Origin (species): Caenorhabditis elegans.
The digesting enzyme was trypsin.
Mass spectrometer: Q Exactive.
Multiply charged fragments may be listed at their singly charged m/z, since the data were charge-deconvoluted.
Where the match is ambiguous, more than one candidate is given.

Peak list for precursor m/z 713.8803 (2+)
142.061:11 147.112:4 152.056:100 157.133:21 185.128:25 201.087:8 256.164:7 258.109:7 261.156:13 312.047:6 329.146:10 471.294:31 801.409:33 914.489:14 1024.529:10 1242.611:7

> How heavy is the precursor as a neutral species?
1425.746 Da; that is (m/z − 1.00728) times 2.

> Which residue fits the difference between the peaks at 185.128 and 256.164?
The gap comes to 71.036. The residue that fits is alanine (A), residue mass 71.037.

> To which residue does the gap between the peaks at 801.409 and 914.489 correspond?
They sit 113.080 apart, and that matches leucine or isoleucine (L/I) (residue mass 113.084).

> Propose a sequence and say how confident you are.
AIAEQIDNTPIGGK
How sure: 0.99

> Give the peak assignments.
147.112 y1 | 157.133 a2 | 185.128 b2 | 201.087 int(AE) | 256.164 b3 | 258.109 int(EQ) | 261.156 y3 | 329.146 int(AEQ) | 471.294 y5 | 801.409 y8 | 914.489 y9 | 1024.529 y10-H2O | 1242.611 y12

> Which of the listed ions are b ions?
b2 and b3.